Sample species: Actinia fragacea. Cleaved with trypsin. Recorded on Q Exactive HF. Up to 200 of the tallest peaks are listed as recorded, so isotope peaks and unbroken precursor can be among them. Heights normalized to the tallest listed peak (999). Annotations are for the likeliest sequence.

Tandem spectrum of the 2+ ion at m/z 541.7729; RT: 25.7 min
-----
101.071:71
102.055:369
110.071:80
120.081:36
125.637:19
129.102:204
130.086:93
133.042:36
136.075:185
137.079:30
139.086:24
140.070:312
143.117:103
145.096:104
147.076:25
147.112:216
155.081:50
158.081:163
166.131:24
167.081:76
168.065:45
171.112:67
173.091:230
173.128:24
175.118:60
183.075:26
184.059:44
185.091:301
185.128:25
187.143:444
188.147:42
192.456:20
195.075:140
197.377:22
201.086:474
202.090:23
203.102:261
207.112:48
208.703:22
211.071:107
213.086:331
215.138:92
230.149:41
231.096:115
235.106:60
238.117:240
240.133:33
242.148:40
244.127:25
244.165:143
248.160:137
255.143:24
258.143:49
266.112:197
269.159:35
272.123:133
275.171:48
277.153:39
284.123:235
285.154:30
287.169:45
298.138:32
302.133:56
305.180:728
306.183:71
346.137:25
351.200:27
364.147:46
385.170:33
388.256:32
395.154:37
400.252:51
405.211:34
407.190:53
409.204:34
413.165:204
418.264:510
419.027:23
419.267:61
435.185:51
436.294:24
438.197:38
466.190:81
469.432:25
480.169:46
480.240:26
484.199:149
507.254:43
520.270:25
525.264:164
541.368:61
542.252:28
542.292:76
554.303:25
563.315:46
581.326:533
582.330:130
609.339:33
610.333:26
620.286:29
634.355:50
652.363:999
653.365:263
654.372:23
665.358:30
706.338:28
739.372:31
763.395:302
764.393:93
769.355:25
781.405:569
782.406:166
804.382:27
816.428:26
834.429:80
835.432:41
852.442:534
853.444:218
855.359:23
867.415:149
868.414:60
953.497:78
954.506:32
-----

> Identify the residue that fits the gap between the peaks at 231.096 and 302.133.
The peaks are 71.037 apart, matching alanine (A) with residue mass 71.037.

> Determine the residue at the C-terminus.
It is lysine (K).

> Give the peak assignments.
a1 at 102.055; y1-18 at 129.102; y1-17 at 130.086; immonium Y at 136.075; immonium Y isotope at 137.079; internal LG-28 at 143.117; internal TA-28 at 145.096; y1 at 147.112; internal TA-18 at 155.081; internal LG at 171.112; internal TA at 173.091; internal AE-18 at 183.075; internal AE at 201.086; internal AE isotope at 202.090; a2 at 203.102; internal AY-28 at 207.112; b2-18 at 213.086; y2-18 at 230.149; b2 at 231.096; internal AY at 235.106; y2 at 248.160; internal AEA at 272.123; internal YL at 277.153; b3-18 at 284.123; y3-18 at 287.169; b3 at 302.133; y3 at 305.180; y3 isotope at 306.183; internal EAY-18 at 346.137; internal EAY at 364.147; y4-18 at 400.252; internal AYLG at 405.211; b4-18 at 413.165; y4 at 418.264; y4 isotope at 419.267; internal AEAY at 435.185; b5-18 at 484.199; y5-18 at 563.315; y5 at 581.326; y5 isotope at 582.330; y6-18 at 634.355; y6 at 652.363; y6 isotope at 653.365; y6 2nd isotope at 654.372; y7-18 at 763.395; y7-18 isotope at 764.393; y7 at 781.405; y7 isotope at 782.406; y8-18 at 834.429; y8-18 isotope at 835.432; y8 at 852.442; y8 isotope at 853.444; y9 at 953.497; y9 isotope at 954.506

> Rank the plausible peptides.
{"ETAEAYLGTK": "99%"}

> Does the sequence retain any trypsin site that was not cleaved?
No, none.